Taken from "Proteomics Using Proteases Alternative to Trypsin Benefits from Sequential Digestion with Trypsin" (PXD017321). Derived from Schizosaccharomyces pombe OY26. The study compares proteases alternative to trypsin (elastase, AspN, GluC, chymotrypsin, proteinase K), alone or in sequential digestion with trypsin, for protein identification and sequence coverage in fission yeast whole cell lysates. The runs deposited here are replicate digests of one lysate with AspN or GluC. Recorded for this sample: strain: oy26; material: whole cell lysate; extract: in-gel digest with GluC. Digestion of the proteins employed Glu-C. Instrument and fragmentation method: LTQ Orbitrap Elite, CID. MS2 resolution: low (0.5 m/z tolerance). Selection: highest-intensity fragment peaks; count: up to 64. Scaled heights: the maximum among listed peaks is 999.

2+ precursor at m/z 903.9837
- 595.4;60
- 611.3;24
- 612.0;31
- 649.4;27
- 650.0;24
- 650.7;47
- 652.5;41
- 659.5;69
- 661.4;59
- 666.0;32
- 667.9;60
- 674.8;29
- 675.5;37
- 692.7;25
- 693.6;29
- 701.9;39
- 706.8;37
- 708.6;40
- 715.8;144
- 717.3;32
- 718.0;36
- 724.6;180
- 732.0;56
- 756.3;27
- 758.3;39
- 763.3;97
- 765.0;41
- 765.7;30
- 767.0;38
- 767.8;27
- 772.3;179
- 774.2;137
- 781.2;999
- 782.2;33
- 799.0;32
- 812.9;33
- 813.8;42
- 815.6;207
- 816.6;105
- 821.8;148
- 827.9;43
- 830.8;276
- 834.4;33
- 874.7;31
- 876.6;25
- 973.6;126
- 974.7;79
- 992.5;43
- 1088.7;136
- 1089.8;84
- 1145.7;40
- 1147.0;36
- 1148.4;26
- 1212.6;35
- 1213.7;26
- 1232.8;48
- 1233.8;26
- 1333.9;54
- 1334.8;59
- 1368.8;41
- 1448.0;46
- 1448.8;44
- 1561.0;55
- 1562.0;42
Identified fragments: 834.4 [y8]; 992.5 [y10 +SA]; 1212.6 [y12 +GY]; 1368.8 [y13 +R]; 595.4 [b5]; 652.5 [b6 +G]; 815.6 [b7 +Y]; 973.6 [b9 +SA]; 1088.7 [b10 +D]; 1145.7 [b11 +G]; 1232.8 [b12 +S]; 1333.9 [b13 +T]; 1448.0 [b14 +N]; 724.6 [b14^2]; 1561.0 [b15 +L]; 781.2 [b15^2]; 830.8 [b16^2 +V]; 874.7 [a8]; 816.6 [b7 isotope]; 974.7 [b9 isotope]; 1089.8 [b10 isotope]; 1213.7 [y12 isotope]; 1233.8 [b12 isotope]; 1448.8 [b14 isotope]; 1562.0 [b15 isotope]
Matches:
* VLLIRGYSADGSTNLVE 99%
Modified residues: none; Chemical formula: C79H131N21O27; Calculated monoisotopic mass: 1805.9523 Da; Precursor error: +0.3 ppm; Bond coverage: 12 of 16; Taxon: Schizosaccharomyces pombe; Order not shown by the fragments: V1-I4, S8-A9